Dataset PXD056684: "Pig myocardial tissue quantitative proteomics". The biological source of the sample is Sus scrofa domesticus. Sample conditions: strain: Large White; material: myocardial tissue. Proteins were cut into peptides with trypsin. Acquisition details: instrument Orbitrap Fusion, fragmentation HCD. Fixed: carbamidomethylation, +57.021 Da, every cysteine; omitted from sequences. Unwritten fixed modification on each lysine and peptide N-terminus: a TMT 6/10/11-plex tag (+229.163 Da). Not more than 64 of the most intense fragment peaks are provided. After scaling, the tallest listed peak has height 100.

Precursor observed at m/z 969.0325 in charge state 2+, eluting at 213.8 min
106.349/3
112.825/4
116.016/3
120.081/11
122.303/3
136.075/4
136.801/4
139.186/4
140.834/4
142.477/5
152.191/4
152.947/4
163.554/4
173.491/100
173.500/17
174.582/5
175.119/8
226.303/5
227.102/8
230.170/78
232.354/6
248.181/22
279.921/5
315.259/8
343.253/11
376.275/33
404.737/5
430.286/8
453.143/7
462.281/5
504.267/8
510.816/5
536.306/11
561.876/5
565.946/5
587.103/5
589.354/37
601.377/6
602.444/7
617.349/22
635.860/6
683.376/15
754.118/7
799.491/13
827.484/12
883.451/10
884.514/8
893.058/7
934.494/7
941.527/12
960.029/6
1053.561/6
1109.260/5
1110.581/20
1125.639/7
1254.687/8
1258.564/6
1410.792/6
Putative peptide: E[Dehydrated]YLPIGGLAEFCK
Confidence: fairly high
Modified residues: dehydration on E1 | Monoisotopic mass: 1936.0534 Da | Error: -1.5 ppm | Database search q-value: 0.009
Peak assignments: {"376.275": "y(1)", "536.306": "y(2)", "683.376": "y(3)", "883.451": "y(5)", "1053.561": "y(7)", "1110.581": "y(8)", "504.267": "b(2)", "617.349": "b(3)", "827.484": "b(5)", "884.514": "b(6)", "941.527": "b(7)", "1125.639": "b(9)", "1254.687": "b(10)", "589.354": "a(3)", "799.491": "a(5)", "960.029": "prec-H2O++", "120.081": "immonium F", "136.075": "immonium Y", "230.170": "cleaved tag"}